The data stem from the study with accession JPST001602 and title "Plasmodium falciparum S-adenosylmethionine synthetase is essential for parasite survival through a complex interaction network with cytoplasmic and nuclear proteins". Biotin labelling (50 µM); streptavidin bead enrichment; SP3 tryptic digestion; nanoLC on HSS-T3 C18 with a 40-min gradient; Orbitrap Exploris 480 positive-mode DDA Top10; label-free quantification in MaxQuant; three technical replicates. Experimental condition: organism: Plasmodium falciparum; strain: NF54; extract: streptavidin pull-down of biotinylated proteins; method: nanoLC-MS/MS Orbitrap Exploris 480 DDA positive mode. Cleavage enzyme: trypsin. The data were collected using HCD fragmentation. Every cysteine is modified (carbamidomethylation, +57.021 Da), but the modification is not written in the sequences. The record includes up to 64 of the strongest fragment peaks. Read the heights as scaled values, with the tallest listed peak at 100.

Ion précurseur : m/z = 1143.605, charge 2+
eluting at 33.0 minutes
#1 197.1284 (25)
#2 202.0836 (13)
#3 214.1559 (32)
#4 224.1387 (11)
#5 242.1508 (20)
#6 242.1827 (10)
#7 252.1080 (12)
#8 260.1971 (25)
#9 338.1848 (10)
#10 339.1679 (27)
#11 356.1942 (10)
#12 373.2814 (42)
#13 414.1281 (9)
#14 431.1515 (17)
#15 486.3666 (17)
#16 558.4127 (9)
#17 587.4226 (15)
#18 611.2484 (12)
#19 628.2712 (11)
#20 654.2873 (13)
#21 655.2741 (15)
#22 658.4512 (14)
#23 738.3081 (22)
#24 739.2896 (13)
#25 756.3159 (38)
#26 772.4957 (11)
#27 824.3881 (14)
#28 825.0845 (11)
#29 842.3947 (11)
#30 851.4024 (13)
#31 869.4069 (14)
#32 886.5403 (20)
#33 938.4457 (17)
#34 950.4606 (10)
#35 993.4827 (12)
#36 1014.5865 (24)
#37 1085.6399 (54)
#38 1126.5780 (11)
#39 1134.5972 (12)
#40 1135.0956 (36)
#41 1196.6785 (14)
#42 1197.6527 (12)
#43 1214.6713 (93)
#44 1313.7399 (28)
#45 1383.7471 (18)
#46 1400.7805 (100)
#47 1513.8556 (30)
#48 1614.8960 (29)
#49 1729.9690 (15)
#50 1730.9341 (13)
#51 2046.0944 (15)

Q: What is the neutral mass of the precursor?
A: 2285.195 Da, where the mass equals 2 times (m/z − 1.00728).

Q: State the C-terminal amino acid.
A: That is lysine (K).

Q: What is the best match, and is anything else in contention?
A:
1) QINSNDTLSVEAQNNATILLK (firm, 99%)

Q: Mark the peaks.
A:
y13 1400.7805
y11 1214.6713
y10 1085.6399
y3 373.2814
b7-NH3 756.3159
prec-NH3(2+) 1135.0956
a2 214.1559
y14 1513.8556
y15 1614.8960
y12 1313.7399
b3-NH3 339.1679
y2 260.1971
y9 1014.5865
b2 242.1508
y8 886.5403
y13-NH3 1383.7471
y4 486.3666
internal-NSND 431.1515
y5 587.4226
b6-NH3 655.2741
b8-NH3 869.4069
y11-H2O 1196.6785
y6 658.4512
internal-NS 202.0836
b6-H2O 654.2873
prec-H2O(2+) 1134.5972
y11-NH3 1197.6527
b2-H2O 224.1387
y7 772.4957
b3 356.1942
b3-H2O 338.1848

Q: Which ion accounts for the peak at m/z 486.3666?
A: Peak m/z 486.3666 -> y4: the last 4 residues (ILLK), charge 1+.

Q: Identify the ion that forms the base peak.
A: For m/z 1400.7805, the assignment is y13: the last 13 residues (SVEAQNNATILLK), charge 1+.

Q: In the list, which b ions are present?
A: b2 and b3.

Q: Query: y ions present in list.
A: y2, y3, y4, y5, y6, y7, y8, y9, y10, y11, y12, y13, y14 and y15.